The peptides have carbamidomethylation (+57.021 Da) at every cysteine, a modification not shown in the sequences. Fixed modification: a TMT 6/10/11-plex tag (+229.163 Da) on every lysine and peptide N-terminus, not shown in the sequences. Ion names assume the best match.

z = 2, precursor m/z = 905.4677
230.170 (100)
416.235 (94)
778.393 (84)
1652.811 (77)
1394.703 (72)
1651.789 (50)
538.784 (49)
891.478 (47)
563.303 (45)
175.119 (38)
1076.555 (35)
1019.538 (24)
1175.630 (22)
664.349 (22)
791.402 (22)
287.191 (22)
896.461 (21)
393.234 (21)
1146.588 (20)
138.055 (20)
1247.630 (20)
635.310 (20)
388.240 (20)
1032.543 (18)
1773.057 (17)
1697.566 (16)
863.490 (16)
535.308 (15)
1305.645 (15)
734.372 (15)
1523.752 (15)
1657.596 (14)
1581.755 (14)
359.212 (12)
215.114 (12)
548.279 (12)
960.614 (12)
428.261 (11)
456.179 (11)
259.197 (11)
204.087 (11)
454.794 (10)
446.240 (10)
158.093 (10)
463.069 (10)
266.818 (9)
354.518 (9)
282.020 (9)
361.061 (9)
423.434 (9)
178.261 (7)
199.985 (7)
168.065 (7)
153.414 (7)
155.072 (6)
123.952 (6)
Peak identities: 175.12 [y1], 548.28 [y6], 635.31 [y7], 791.40 [y9], 1032.54 [y11], 1146.59 [y12], 1247.63 [y13], 1394.70 [y14], 1523.75 [y15], 287.19 [b1], 416.24 [b2], 563.30 [b3], 664.35 [b4], 778.39 [b5], 891.48 [b6], 1019.54 [b7], 1076.56 [b8], 1175.63 [b9], 158.09 [y1-NH3], 215.11 [y2-NH3], 259.20 [a1], 388.24 [a2], 535.31 [a3], 896.46 [precursor-H2O++], 230.17 [whole tag]
Plausible peptides:
#1 GEFTNLQGVSAASSGR: firm, 99%
Formula: C73[13C]4H125N22[15N]O27 | Share of listed intensity explained: 62% | Bonds covered: 11 of 15 | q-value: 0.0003 | Protein's organism: Homo sapiens | Order not shown by the fragments: A11-G15

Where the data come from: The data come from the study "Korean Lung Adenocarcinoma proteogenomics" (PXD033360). organism=Homo sapiens. The sample: material: lung tissue; clinical group: never-smoker lung adenocarcinoma without EGFR or ALK alteration; extract: tryptic peptides, high-pH reversed-phase fraction, global proteome; fraction: 14. Proteolytic enzyme: trypsin. Instrument: Q Exactive, HCD.